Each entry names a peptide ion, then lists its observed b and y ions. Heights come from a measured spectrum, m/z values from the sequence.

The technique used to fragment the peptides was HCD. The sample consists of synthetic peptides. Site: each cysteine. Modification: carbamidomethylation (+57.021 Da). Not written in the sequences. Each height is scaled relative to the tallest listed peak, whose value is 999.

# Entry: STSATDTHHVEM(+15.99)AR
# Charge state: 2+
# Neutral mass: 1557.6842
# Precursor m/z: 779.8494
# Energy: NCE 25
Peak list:
- 393.191 (270) y3+,
- 498.738 (370) y8++,
- 522.234 (350) y4+,
- 606.775 (280) y10++,
- 621.302 (629) y5+,
- 642.294 (360) y11++,
- 685.810 (769) y12++,
- 758.361 (999) y6+,
- 801.337 (490) b8+,
- 895.420 (559) y7+,
- 938.396 (340) b9+,
- 996.468 (509) y8+,
- 1037.465 (350) b10+,
- 1111.495 (270) y9+,
- 1166.507 (260) b11+

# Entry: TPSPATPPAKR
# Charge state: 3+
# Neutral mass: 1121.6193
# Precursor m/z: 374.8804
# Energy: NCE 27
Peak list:
- 175.119 (120) y1+,
- 199.108 (300) b2+,
- 236.156 (80) y4++,
- 284.682 (799) y5++,
- 286.140 (80) b3+,
- 303.214 (30) y2+,
- 335.206 (150) y6++,
- 370.724 (50) y7++,
- 374.251 (140) y3+,
- 383.193 (30) b4+,
- 419.251 (929) y8++,
- 454.230 (200) b5+,
- 462.767 (380) y9++,
- 471.304 (999) y4+,
- 511.293 (70) y10++,
- 555.277 (110) b6+,
- 568.357 (949) y5+,
- 669.404 (210) y6+,
- 740.441 (130) y7+,
- 837.494 (50) y8+

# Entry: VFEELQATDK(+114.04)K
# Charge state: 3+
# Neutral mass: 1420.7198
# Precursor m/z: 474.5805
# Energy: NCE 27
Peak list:
- 147.113 (100) y1+,
- 247.144 (390) b2+,
- 303.166 (30) y4++,
- 338.685 (20) y5++,
- 376.187 (90) b3+,
- 389.251 (140) y2+,
- 402.714 (60) y6++,
- 459.256 (80) y7++,
- 504.278 (250) y3+,
- 505.229 (250) b4+,
- 588.299 (80) y9++,
- 605.325 (639) y4+,
- 618.313 (200) b5+,
- 661.833 (80) y10++,
- 676.362 (999) y5+,
- 746.372 (70) b6+,
- 804.421 (210) y6+,
- 917.505 (130) y7+,
- 1046.548 (40) y8+